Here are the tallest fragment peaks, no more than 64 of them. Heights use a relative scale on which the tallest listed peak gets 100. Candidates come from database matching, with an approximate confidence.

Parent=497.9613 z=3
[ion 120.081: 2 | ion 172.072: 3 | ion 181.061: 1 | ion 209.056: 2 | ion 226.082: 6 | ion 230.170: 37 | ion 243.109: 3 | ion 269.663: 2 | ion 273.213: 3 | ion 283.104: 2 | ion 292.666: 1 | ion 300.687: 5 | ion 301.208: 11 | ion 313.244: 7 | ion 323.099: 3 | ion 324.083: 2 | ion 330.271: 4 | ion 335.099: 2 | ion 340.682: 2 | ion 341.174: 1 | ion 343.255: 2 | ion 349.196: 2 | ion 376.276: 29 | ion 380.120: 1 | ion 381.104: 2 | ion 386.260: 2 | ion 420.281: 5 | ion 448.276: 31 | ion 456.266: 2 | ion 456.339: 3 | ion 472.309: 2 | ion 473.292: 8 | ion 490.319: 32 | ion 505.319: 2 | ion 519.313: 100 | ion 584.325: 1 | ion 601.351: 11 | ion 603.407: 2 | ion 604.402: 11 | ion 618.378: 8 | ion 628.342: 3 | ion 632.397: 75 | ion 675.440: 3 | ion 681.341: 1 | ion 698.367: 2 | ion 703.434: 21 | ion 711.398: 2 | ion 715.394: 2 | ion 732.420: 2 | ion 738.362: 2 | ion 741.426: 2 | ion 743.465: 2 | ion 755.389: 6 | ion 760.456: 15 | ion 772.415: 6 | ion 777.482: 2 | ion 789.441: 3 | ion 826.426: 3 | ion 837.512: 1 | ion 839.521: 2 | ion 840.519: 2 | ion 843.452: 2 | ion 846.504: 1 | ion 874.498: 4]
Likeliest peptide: [TMT6plex]-AFALAGNQNK[TMT6plex]
Confidence: very strong
Mods: a TMT 6/10/11-plex tag on the N-terminus and a TMT 6/10/11-plex tag on K10
Calculated monoisotopic mass: 1490.8611 Da
Mass error: +0.6 ppm
Matched intensity: 83%
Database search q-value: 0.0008
Source protein: Murinoglobulin-1 (Mug1, P28665)
Location: 1155-1164
Measured neutral mass: 1490.862 Da
Annotation:
120.081 → imm(F)
172.072 → internal GN
230.170 → intact tag
243.109 → internal NQ
273.213 → a1
301.208 → b1
376.276 → y1
420.281 → a2
448.276 → b2
472.309 → y2-H2O
473.292 → y2-NH3
490.319 → y2
519.313 → b3
601.351 → y3-NH3
604.402 → a4
618.378 → y3
632.397 → b4
675.440 → a5
703.434 → b5
715.394 → y4-NH3
732.420 → y4
760.456 → b6
772.415 → y5-NH3
789.441 → y5
843.452 → y6-NH3
846.504 → a7
874.498 → b7

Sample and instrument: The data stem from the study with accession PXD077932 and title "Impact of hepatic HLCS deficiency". The sample was prepared from Mus musculus. Conditions of this sample: run type: fraction series; material: liver; genotype: Hlcs floxed; time: 24 h fasted; tmt mix: eGFP-injected control and iCre-injected Hlcs liver knockout; fraction: 12. The proteins underwent trypsin digestion. Data were collected with HCD fragmentation on Orbitrap Fusion Lumos.